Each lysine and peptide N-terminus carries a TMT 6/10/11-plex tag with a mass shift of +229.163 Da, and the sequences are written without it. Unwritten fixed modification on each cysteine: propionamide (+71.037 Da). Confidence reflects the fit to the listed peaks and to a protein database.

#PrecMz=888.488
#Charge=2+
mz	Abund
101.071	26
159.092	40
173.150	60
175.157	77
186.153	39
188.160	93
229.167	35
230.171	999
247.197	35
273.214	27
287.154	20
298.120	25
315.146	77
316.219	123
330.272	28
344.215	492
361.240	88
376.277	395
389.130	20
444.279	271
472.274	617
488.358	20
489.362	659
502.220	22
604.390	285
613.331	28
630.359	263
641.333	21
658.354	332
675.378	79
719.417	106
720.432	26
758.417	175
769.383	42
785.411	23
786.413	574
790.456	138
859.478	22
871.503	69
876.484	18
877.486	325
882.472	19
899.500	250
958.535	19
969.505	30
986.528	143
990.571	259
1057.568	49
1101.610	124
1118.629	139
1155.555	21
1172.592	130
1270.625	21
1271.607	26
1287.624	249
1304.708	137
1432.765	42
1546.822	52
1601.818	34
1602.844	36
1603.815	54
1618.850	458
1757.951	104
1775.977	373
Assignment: NQWQLSADDLK [99%]
Modified residues: only the fixed ones
Formula: C73[13C]8H128N18[15N]2O24
Calculated mass: 1774.9619 Da
Cleavages seen: 10 of 10
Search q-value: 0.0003
Taxon: Mus musculus
Residues whose order the peaks leave open: none
Peak identities: 101.071 = Imm-Q | 159.092 = Imm-W | 230.171 = tag ion | 287.154 = QW-28 internal | 315.146 = QW internal | 316.219 = a1 | 344.215 = b1 | 376.277 = y1 | 389.130 = SADD internal | 444.279 = a2 | 472.274 = b2 | 489.362 = y2 | 604.390 = y3 | 630.359 = a3 | 641.333 = b3-17 | 658.354 = b3 | 719.417 = y4 | 758.417 = a4 | 769.383 = b4-17 | 786.413 = b4 | 790.456 = y5 | 859.478 = y6-18 | 871.503 = a5 | 877.486 = y6 | 882.472 = b5-17 | 899.500 = b5 | 958.535 = a6 | 969.505 = b6-17 | 986.528 = b6 | 990.571 = y7 | 1057.568 = b7 | 1101.610 = y8-17 | 1118.629 = y8 | 1172.592 = b8 | 1287.624 = b9 | 1304.708 = y9 | 1432.765 = y10 | 1775.977 = parent

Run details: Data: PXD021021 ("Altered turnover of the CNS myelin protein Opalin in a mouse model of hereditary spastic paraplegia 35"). Taxon: Mus musculus. The study asks how loss of fatty acid 2-hydroxylase (FA2H), the cause of spastic paraplegia 35, changes the protein make-up of central nervous system myelin. Brain myelin from wild-type and FA2H knockout mice aged 6, 13 and 17 months was compared by TMT-labelled quantitative proteomics. Sample conditions: material: brain myelin; mixed conditions: wild type and FA2H knockout at 6, 13 and 17 months. Peptides were generated by digestion with trypsin. The instrument used was LTQ Orbitrap Velos. Note that fragments of known charge are reported as if singly charged.